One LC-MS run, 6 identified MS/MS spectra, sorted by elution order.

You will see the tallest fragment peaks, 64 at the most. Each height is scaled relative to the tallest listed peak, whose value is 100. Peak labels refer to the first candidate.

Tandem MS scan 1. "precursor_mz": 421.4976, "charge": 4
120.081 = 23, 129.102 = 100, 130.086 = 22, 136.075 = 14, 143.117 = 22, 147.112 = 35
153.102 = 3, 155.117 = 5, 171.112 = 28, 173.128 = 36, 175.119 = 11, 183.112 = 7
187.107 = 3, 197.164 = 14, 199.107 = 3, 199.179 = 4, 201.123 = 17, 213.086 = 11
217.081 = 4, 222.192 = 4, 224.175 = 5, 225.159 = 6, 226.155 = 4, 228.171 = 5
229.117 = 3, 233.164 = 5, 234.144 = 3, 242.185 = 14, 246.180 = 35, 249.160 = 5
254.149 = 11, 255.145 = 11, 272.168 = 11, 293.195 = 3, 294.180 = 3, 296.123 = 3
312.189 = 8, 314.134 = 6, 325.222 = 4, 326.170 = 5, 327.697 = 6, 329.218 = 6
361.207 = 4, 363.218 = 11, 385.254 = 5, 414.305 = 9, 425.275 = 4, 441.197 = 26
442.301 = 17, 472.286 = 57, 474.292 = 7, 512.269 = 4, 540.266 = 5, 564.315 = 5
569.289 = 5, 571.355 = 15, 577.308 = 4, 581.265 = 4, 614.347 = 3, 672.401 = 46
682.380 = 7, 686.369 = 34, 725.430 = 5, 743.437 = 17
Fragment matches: y1 +K at 147.112, y2 +V at 246.180, y3 +D at 361.207, y4 +L at 474.292, y6 +PD at 686.369, b2 +KL at 242.185, b3 +S at 329.218, b4 +L at 442.301, y1-H2O at 129.102, y1-NH3 at 130.086, y2-H2O at 228.171, b2-H2O at 224.175, b2-NH3 at 225.159, b3-NH3 at 312.189, b4-NH3 at 425.275, a4 at 414.305, int PTD-H2O at 296.123, int PTD at 314.134, int PDL at 326.170, int PDLD at 441.197, int PDLDV at 540.266
Rank 1: KLSLPTDLKPDLDVK with an M+1 precursor
Match confidence: almost certain, 99%
Lower-ranked matches: none found
Monoisotopic mass: 1680.9662 Da; Order taken from the database: K1-L2, P5-K9, P10-D11

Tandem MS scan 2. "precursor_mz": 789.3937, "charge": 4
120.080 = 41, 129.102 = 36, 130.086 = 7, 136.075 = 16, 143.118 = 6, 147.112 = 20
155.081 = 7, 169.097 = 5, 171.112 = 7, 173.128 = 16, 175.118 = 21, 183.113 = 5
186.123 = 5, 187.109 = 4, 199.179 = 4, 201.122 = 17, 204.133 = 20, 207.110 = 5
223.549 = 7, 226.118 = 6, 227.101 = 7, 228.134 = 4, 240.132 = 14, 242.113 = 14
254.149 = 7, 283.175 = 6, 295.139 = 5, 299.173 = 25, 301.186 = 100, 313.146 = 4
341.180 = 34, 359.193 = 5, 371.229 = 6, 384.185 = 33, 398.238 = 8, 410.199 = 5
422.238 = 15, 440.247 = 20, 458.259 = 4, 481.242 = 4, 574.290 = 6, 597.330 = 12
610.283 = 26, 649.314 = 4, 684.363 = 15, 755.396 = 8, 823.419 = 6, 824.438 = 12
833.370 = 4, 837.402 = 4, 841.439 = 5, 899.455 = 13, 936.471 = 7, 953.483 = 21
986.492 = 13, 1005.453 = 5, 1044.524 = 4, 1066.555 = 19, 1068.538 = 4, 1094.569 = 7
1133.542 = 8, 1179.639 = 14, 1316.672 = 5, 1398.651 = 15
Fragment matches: y1 +K at 147.112, y2 +G at 204.133, y3 +P at 301.186, y7 at 597.330, y7++ at 299.173, y8 +S at 684.363, y9 +A at 755.396, y11 +GS at 899.455, y12 +S at 986.492, y13 +F at 1133.542, b2 +VT at 201.122, b4 +AS at 359.193, b5 +V at 458.259, b10 at 841.439, y1-H2O at 129.102, y1-NH3 at 130.086, y2-H2O at 186.123, y2-NH3 at 187.109, y3-H2O at 283.175, b2-H2O at 183.113, b3-H2O at 254.149, b4-H2O at 341.180, b5-H2O at 440.247, b10-H2O at 823.419, a2 at 173.128, int PG at 155.081, int AP at 169.097, int GPA at 226.118, int PE at 227.101, int AAP at 240.132, int PGS at 242.113, int PGSAA at 384.185, int PPGTG at 410.199, int PGSAAP at 481.242, imm. F at 120.080
Rank 1: VTASVPGSAAPEPPGTGASVTSVFSGSASGPAAPGK with an M+1 precursor
Match confidence: highly likely, 90%
Lower-ranked matches: none found
Monoisotopic mass: 3152.5626 Da; Order taken from the database: V1-T2, A3-S4, P6-A10, P11-V23, G26-S27, G30-A33

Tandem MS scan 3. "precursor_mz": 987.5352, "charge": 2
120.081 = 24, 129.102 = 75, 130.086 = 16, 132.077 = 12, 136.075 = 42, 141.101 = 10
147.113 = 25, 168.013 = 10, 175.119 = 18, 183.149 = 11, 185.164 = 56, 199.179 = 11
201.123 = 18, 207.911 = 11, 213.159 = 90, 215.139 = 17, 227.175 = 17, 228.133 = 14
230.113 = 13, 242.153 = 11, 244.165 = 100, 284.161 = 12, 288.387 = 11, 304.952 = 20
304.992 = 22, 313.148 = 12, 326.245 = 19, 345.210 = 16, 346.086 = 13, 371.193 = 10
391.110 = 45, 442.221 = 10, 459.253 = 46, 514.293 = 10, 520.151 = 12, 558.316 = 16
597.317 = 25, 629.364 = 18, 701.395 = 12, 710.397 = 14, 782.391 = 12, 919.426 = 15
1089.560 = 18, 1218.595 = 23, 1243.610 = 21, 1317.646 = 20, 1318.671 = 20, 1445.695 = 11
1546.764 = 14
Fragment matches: y1 +K at 147.113, y2 +P at 244.165, y3 +T at 345.210, y4 +N at 459.253, y5 +V at 558.316, y6 +A at 629.364, y10 at 1089.560, y11 +E at 1218.595, y12 +V at 1317.646, y14 +TQ at 1546.764, b2 +VL at 213.159, b3 +L at 326.245, y1-H2O at 129.102, y1-NH3 at 130.086, y4-NH3 at 442.221, a2 at 185.164, int LL-CO at 199.179, int LT at 215.139, int LL at 227.175, int QV at 228.133, int TQ at 230.113, int NTP at 313.148, imm. F at 120.081
Rank 1: VLLTTQVENQFAAVNTPK with an M+1 precursor
Match confidence: almost certain, 99%
Lower-ranked matches: none found
Monoisotopic mass: 1972.0629 Da; Order taken from the database: V1-L2, T5-Q6, N9-A12

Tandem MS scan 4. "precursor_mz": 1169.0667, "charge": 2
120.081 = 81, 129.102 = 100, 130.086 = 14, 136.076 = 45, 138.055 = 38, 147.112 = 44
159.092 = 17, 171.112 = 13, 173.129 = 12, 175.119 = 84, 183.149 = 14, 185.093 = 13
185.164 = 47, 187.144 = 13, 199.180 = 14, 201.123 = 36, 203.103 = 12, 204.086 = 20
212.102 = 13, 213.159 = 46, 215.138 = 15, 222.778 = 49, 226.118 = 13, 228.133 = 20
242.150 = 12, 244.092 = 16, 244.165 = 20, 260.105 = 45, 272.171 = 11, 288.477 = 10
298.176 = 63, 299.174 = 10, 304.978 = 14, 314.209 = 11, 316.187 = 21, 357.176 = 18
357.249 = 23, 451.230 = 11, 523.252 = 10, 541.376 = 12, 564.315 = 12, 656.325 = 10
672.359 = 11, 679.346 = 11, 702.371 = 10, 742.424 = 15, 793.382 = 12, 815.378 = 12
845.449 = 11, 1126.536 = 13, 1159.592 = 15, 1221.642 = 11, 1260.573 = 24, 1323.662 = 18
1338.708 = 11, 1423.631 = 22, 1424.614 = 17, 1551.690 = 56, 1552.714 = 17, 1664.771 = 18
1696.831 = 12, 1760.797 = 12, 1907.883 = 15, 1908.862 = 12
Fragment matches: y1 +R at 175.119, y7 at 815.378, y11 at 1260.573, y12 +Y at 1423.631, y13 +Q at 1551.690, y14 +I at 1664.771, y16 +NE at 1907.883, b2 +TT at 203.103, b3 +I at 316.187, b6 +INE at 672.359, b2-H2O at 185.093, b3-H2O at 298.176, b10-H2O at 1159.592, int INE at 357.176, imm. Y at 136.076
Rank 1: TTIINEIQYTMVNHGMSIDR with an M+1 precursor
Match confidence: highly likely, 90%
Lower-ranked matches: none found
Monoisotopic mass: 2335.1301 Da; Order taken from the database: N5-E6, T10-N13, H14-D19

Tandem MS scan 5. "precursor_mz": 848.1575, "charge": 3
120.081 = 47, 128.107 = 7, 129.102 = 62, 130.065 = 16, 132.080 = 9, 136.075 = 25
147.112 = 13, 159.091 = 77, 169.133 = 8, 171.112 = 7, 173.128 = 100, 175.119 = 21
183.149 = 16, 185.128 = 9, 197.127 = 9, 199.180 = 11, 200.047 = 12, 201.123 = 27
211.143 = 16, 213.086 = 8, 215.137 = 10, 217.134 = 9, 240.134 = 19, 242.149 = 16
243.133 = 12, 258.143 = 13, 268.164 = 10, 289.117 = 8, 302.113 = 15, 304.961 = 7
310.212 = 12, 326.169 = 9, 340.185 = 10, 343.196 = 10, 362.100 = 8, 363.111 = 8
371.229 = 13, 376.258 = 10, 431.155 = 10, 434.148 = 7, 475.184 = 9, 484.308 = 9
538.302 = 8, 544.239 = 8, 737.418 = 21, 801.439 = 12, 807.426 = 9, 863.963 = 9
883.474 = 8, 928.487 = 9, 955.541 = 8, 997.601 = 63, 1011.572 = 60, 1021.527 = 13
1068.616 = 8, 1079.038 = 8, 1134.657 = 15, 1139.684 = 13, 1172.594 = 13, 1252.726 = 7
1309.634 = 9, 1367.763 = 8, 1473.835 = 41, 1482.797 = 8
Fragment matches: y1 +R at 175.119, y9 at 997.601, y10 +H at 1134.657, y13 +PLE at 1473.835, y13++ at 737.418, b2 +KE at 258.143, b3 +I at 371.229, b4 +L at 484.308, b8 at 955.541, b9 +L at 1068.616, b2-H2O at 240.134, int PLE at 340.185, int TIQ at 343.196
Rank 1: KEILETIQLPLEHPELLSLGLR with an M+1 precursor
Match confidence: highly likely, 90%
Lower-ranked matches: none found
Monoisotopic mass: 2540.4578 Da; Order taken from the database: K1-E2, E5-Q8, P10-E12, P14-L21

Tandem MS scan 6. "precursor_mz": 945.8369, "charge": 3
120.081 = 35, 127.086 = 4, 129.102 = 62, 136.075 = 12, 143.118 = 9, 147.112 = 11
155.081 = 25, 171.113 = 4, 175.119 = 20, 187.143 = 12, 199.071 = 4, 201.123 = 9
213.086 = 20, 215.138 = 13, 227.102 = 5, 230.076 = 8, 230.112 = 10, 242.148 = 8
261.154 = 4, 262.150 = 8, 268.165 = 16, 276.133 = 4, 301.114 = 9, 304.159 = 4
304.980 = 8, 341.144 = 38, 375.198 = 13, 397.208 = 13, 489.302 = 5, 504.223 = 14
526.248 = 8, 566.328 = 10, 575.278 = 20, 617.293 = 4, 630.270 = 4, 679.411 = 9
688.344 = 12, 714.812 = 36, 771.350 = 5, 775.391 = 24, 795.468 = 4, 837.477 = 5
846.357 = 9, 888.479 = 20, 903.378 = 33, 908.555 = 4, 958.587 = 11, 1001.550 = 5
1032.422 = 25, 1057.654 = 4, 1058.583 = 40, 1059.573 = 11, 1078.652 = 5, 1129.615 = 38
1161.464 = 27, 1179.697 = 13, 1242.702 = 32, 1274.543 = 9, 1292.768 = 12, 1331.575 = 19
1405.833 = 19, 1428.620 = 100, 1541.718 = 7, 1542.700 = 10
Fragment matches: y1 +R at 175.119, y2 +E at 304.159, y6 at 846.357, y7 +G at 903.378, y8 +E at 1032.422, y9 +E at 1161.464, y10 +L at 1274.543, y11 +G at 1331.575, y12 +P at 1428.620, y12++ at 714.812, y13 +L at 1541.718, y13++ at 771.350, b2 +TL at 215.138, b8 at 795.468, b9 +L at 908.555, b12 +LTG at 1179.697, b13 +I at 1292.768, a2 at 187.143, int PGL at 268.165, int PGLE at 397.208, int PGLEE at 526.248, int PGLQGL at 566.328, imm. Y at 136.075
Rank 1: TLKPGLQGLLTGILPGLEEGSEYYER with an M+2 precursor
Match confidence: almost certain, 98%
Lower-ranked matches: none found
Monoisotopic mass: 2832.4909 Da; Order taken from the database: T1-L2, K3-G8, L10-G12, S21-Y24

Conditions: Sample source (organism): Mus musculus. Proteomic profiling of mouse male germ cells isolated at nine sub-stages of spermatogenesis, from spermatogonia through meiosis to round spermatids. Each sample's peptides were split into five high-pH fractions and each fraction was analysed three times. The digesting enzyme was trypsin. Instrument used: Q Exactive HF. Fragmentation used: HCD.